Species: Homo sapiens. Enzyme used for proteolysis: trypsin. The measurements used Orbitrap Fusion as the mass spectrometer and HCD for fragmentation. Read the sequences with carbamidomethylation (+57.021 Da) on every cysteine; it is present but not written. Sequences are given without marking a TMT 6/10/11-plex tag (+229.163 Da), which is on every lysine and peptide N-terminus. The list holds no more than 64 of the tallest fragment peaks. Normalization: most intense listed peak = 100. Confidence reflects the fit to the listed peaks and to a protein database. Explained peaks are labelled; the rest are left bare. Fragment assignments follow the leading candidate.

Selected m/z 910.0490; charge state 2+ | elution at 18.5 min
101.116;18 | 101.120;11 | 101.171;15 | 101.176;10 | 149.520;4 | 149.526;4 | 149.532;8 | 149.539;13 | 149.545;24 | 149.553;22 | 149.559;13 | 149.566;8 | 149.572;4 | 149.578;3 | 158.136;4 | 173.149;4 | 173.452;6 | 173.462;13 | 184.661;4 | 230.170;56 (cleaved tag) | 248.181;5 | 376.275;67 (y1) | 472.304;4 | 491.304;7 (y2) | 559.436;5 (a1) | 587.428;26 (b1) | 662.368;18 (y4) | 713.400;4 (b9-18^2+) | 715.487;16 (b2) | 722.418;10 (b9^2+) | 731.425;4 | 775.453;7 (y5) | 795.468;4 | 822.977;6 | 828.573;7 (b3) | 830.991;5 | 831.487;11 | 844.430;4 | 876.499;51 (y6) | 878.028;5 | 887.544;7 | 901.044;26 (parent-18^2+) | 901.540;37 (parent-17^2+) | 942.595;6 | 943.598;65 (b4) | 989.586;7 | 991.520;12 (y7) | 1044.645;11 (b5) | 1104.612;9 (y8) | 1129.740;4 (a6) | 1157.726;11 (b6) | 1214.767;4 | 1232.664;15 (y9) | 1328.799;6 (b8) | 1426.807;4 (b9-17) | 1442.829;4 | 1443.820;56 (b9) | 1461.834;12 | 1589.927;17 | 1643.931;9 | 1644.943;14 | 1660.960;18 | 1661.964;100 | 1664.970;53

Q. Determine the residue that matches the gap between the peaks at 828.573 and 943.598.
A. Gap: 115.025 | Match: aspartate (D) | Residue mass: 115.027

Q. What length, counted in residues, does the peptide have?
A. Residue count: 10.

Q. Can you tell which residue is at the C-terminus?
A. K, lysine.

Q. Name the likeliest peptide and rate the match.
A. KQLDTLGNDK
Certainty: near certain, 99%
Not ruled out: none close

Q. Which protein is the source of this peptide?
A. Keratin, type II cytoskeletal 4 (KRT4, P19013), residues 197 to 206.

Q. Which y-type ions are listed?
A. y1, y2, y4, y5, y6, y7, y8 and y9.

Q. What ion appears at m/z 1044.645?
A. It is b5 at m/z 1044.645: the first 5 residues (KQLDT), charge 1+.

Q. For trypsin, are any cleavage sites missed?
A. The count is 1, after K1.